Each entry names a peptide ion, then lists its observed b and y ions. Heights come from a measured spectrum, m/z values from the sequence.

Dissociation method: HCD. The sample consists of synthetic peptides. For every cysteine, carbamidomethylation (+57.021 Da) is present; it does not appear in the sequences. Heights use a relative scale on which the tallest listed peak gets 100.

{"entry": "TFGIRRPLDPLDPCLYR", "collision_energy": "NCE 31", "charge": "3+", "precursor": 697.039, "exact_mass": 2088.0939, "ions": [[175.119,4,"y1"],[249.123,2,"b2"],[366.219,2,"b6++"],[471.288,1,"b8++"],[528.801,100,"b9++"],[691.383,31,"b12++"],[708.350,45,"y5"],[823.377,2,"y6"],[1033.514,24,"y8"]]}

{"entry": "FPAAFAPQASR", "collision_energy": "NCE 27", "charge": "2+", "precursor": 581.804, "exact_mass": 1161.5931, "ions": [[175.119,2,"y1"],[245.128,27,"b2"],[262.151,2,"y2"],[279.653,2,"y5++"],[316.166,23,"b3"],[333.188,2,"y3"],[387.203,29,"b4"],[388.706,1,"y7++"],[459.743,1,"y9++"],[508.270,100,"y10++"],[534.271,11,"b5"],[558.299,59,"y5"],[605.308,14,"b6"],[629.337,42,"y6"],[776.405,56,"y7"],[847.442,38,"y8"],[901.457,1,"b9"],[918.479,55,"y9"],[1015.532,5,"y10"]]}

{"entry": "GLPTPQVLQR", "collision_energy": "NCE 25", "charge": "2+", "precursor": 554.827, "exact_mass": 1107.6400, "ions": [[171.113,6,"b2"],[369.213,3,"b4"],[370.724,27,"y6++"],[416.262,1,"y3"],[421.248,2,"y7++"],[469.775,100,"y8++"],[740.441,30,"y6"],[841.489,4,"y7"],[938.542,13,"y8"]]}